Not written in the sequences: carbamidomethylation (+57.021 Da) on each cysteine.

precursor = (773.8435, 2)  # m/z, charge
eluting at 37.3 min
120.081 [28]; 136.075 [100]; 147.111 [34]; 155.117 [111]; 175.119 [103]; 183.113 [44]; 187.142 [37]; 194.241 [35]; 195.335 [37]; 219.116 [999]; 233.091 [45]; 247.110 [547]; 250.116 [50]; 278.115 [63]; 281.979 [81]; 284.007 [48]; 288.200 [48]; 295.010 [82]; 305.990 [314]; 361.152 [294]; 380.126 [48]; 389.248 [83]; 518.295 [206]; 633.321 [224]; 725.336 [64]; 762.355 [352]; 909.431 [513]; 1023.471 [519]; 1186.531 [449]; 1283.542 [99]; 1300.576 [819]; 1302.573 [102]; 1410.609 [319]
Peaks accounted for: 175.119 = y1; 288.200 = y2; 389.248 = y3; 518.295 = y4; 633.321 = y5; 762.355 = y6; 909.431 = y7; 1023.471 = y8; 1186.531 = y9; 1300.576 = y10; 247.110 = b2; 361.152 = b3; 1283.542 = y10-NH3; 183.113 = b2-CH4SO; 219.116 = a2; 120.081 = immonium F; 136.075 = immonium Y
Suggested sequence: M[Oxidation]VNYNFEDETIR
Assignment confidence: very high, 99%
Calculated mass: 1545.6770 Da | Mass error: -2.9 ppm | Bond coverage: 10 of 11 | Protein match: 2'-5'-oligoadenylate synthase 2 (OAS2, P29728)

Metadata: Sample source (organism): Homo sapiens. Precursors were fragmented using HCD.